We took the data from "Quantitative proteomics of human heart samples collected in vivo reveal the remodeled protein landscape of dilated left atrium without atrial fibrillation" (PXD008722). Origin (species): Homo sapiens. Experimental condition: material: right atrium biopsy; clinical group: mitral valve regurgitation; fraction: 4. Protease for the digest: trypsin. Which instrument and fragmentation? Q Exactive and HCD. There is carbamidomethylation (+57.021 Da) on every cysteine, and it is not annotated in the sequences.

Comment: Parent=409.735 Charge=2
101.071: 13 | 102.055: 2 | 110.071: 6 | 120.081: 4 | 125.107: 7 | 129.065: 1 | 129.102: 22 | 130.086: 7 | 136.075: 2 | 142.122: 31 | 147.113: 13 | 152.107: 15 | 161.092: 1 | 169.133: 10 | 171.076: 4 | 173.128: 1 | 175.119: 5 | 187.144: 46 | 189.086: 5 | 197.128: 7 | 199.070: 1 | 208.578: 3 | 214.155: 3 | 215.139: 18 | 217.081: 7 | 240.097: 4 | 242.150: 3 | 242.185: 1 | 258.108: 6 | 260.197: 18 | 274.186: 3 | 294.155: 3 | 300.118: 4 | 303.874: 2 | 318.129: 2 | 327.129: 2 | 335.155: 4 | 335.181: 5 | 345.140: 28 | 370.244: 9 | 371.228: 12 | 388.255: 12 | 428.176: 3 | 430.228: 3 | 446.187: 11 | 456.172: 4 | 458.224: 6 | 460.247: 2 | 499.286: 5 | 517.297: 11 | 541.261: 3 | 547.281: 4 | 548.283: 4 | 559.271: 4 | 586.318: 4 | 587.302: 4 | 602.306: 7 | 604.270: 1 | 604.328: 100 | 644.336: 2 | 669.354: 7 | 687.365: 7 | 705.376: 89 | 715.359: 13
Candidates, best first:
1. LTSEQLK, probability 0.99
Modified residues: none
Molecular formula: C35H63N9O13
Theoretical neutral mass: 817.4545 Da
Matched intensity: 77%
Cleavages seen: 6 of 6
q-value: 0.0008
Protein's organism: Homo sapiens
Stretches of unproven order: none
Assignments:
* 147.113 = y1
* 260.197 = y2
* 388.255 = y3
* 517.297 = y4
* 604.328 = y5
* 705.376 = y6
* 215.139 = b2
* 559.271 = b5
* 129.102 = y1-H2O
* 130.086 = y1-NH3
* 242.185 = y2-H2O
* 370.244 = y3-H2O
* 371.228 = y3-NH3
* 499.286 = y4-H2O
* 586.318 = y5-H2O
* 587.302 = y5-NH3
* 294.155 = y5-NH3²⁺
* 687.365 = y6-H2O
* 197.128 = b2-H2O
* 541.261 = b5-H2O
* 187.144 = a2
* 161.092 = internal TS-CO
* 171.076 = internal TS-H2O
* 189.086 = internal TS
* 199.070 = internal SE-H2O
* 214.155 = internal QL-CO
* 217.081 = internal SE
* 240.097 = internal EQ-H2O
* 242.150 = internal QL
* 258.108 = internal EQ
* 300.118 = internal TSE-H2O
* 318.129 = internal TSE
* 327.129 = internal SEQ-H2O
* 345.140 = internal SEQ
* 446.187 = internal TSEQ
* 458.224 = internal SEQL
* 101.071 = imm(Q)
* 102.055 = imm(E)